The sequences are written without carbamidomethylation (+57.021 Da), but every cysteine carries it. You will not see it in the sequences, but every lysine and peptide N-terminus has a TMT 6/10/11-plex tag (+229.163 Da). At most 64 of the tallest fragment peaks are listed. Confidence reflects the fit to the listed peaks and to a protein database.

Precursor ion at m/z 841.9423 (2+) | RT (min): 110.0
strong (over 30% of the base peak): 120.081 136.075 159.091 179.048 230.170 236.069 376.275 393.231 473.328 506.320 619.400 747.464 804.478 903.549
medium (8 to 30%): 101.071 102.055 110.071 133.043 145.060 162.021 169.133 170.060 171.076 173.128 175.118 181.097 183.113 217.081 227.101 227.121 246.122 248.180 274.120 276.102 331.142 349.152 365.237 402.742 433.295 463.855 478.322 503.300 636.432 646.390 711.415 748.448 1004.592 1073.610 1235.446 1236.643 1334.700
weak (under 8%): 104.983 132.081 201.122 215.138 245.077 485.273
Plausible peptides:
#1 YILQGVTSWGLGC - 99%
Modified residues: only the fixed ones
Chemical formula: C74[13C]4H120N17[15N]O21S
Backbone bonds with an ion: 10 of 12
Protein: Plasminogen (PLG, P06868)
Residues: 774-786
Cleavage: one end was not made by the enzyme
Fragment ions:
ion	m/z
imm Q	101.071
imm C(cam)	133.043
imm Y	136.075
imm W	159.091
int VT-28	173.128
y1	179.048
int VT-18	183.113
int VT	201.122
intact tag	230.170
y2	236.069
int SW-28	246.122
int SW	274.120
y3-18	331.142
y3	349.152
a1	365.237
b1	393.231
a2	478.322
b2	506.320
b3	619.400
b4	747.464
b5	804.478
b6	903.549
b7	1004.592
b8-18	1073.610

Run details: Sample: Bos taurus. Sample details: strain: Holstein; material: blood plasma. The protease used was trypsin. Acquisition instrument: Q Exactive Plus.